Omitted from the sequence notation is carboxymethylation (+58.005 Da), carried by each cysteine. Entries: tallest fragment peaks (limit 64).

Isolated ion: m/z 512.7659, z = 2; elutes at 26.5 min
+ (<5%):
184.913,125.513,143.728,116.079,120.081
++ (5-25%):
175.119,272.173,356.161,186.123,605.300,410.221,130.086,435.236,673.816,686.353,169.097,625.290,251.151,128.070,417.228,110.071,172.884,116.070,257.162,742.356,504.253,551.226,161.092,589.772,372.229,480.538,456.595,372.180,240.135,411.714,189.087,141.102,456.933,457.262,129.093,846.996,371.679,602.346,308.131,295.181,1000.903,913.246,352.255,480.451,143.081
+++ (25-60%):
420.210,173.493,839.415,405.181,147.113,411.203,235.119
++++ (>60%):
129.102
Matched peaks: Imm-H at 110.071 | y1-H2O at 129.102 | y1-NH3 at 130.086 | y1 at 147.113 | b2-NH3 at 169.097 | b2 at 186.123 | y2 at 308.131 | y6++ at 371.679 | y3 at 405.181 | y7-H2O++ at 411.203 | y7++ at 420.210 | internal PHTV at 435.236 | y4 at 504.253 | b6-H2O at 602.346 | y5 at 605.300 | y6 at 742.356 | y7 at 839.415
Proposed sequence: GKPHTVPCK - 0.99
Modifications: only the fixed ones
Chemical formula: C44H73N13O13S
Explained intensity: 48%
Bond coverage: 7 of 8
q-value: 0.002
Protein match: Small ribosomal subunit protein uS5 (RPS2, P15880)
Residues: 175-183
Organism: Homo sapiens
Cleavage: one end was not made by the enzyme

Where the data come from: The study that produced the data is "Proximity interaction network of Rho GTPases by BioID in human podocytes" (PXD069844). The origin of the sample is Homo sapiens. Sample conditions: material: immortalized podocytes, streptavidin pulldown; treatment: BioID bait Rac1; genotype: nucleotide-free mutant. Proteins were subjected to digestion with trypsin. Recorded on Orbitrap Fusion.